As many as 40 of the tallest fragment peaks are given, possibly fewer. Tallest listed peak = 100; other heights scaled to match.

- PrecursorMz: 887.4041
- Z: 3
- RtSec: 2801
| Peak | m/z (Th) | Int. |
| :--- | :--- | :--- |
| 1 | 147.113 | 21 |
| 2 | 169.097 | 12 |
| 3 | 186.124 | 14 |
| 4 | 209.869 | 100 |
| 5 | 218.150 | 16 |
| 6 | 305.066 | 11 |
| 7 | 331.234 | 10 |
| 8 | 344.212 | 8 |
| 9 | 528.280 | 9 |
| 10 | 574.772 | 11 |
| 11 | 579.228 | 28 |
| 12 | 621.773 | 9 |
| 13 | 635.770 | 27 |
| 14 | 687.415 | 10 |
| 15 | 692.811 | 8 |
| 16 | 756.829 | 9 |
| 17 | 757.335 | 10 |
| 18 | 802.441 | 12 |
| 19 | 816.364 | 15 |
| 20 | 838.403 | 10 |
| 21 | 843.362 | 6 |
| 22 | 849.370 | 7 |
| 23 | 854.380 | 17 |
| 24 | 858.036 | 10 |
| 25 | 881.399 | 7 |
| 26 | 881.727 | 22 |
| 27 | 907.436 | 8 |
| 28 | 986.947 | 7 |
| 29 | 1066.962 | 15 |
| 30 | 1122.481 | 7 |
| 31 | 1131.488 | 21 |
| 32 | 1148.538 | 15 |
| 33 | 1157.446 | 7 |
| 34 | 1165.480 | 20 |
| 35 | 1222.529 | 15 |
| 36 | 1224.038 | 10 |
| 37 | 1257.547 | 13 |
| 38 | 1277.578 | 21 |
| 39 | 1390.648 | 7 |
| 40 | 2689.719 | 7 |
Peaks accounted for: y1 = 147.113, y2 = 218.150, y3 = 331.234, y6 = 687.415, y6(2+) = 344.212, y7 = 802.441, y10 = 1148.538, y10(2+) = 574.772, y11 = 1277.578, y15(2+) = 838.403, y17(2+) = 986.947, y18(2+) = 1066.962, y19(2+) = 1131.488, y20(2+) = 1224.038, y20(3+) = 816.364, y21(3+) = 854.380, b4 = 528.280, b9 = 1157.446, b9(2+) = 579.228, b10(2+) = 635.770, b12(2+) = 756.829, b19(2+) = 1165.480, b21(2+) = 1257.547, y19-H2O(2+) = 1122.481, a2 = 186.124, precursor-H2O(3+) = 881.399, precursor-NH3(3+) = 881.727, b12(2+)+i = 757.335
Proposed peptides:
  VNK[Carbamidomethyl]EC[Carbamidomethyl]C[Carbamidomethyl]HGDLLEC[Carbamidomethyl]ADDRAELAK (0.60)
  [Carbamidomethyl]-VNKEC[Carbamidomethyl]C[Carbamidomethyl]HGDLLEC[Carbamidomethyl]ADDRAELAK (0.15)
The doubt is over which residue is modified.
Measured neutral mass: 2659.190 Da

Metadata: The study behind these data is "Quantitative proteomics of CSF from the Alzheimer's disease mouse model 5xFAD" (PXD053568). Taxonomy: Mus musculus. Sample conditions: material: cerebrospinal fluid. Proteolysis: trypsin. Instrument: Q Exactive HF (fragmentation by HCD).